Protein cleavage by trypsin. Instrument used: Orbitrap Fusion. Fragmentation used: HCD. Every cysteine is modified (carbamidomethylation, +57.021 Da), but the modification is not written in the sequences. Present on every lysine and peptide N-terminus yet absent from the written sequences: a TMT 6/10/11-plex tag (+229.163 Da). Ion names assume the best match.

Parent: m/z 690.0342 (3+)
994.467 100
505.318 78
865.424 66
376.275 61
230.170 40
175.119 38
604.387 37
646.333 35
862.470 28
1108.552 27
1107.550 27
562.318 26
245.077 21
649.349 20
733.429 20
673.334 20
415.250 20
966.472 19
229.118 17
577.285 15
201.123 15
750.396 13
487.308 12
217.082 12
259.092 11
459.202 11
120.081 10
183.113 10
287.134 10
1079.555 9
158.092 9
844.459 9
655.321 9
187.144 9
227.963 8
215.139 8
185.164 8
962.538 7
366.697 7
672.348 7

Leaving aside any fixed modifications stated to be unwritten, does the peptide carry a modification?
No modification to report.

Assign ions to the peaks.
{"376.275": "y1 +K", "505.318": "y2 +E", "604.387": "y3 +V", "733.429": "y4 +E", "862.470": "y5 +E", "415.250": "b2 +GQ", "562.318": "b3 +F", "649.349": "b4 +S", "750.396": "b5 +T", "865.424": "b6 +D", "994.467": "b7 +E", "1107.550": "b8 +L", "487.308": "y2-H2O", "844.459": "y5-H2O", "966.472": "a7", "1079.555": "a8", "201.123": "VE-CO internal", "217.082": "TD internal", "229.118": "VE internal", "245.077": "DE internal", "259.092": "EE internal", "120.081": "F immonium", "230.170": "cleaved tag", "1108.552": "b8 iso1"}

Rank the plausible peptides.
GQFSTDELVEEVEK [99%]